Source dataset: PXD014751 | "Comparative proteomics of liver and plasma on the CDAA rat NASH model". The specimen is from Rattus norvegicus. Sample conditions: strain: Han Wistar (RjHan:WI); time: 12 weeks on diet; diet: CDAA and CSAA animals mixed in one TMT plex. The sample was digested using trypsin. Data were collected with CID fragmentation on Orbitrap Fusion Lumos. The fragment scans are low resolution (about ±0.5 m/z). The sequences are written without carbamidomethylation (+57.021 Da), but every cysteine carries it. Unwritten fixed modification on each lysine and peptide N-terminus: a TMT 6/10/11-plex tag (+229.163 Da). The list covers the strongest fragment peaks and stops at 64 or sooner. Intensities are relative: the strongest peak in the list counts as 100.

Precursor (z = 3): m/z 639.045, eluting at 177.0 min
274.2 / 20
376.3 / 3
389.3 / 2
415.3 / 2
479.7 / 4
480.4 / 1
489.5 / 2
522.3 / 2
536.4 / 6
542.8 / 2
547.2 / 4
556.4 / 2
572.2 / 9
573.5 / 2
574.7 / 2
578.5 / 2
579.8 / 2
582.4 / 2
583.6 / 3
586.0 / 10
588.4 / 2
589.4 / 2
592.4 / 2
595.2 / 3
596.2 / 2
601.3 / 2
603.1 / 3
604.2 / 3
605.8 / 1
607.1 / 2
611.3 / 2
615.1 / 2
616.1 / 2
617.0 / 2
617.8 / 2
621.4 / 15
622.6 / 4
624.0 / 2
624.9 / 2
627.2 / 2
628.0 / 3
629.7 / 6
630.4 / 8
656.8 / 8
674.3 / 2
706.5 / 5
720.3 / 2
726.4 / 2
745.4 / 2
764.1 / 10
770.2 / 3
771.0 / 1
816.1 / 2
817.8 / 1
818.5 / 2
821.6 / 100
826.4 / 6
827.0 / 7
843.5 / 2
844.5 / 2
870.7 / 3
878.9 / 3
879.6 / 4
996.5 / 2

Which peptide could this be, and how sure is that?
LKEELVAAVDDVR, confident

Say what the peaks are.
{"b11²⁺": 821.6, "y2": 274.2, "b7²⁺": 621.4, "b6²⁺": 586.0, "b10²⁺": 764.1, "b8²⁺": 656.8, "b5²⁺": 536.4, "b9²⁺": 706.5, "y7": 745.4, "y3": 389.3}

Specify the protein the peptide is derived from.
Catenin alpha-1 (Ctnna1, Q5U302), residues 100 to 112 (not unique: other genes encoding it, 1).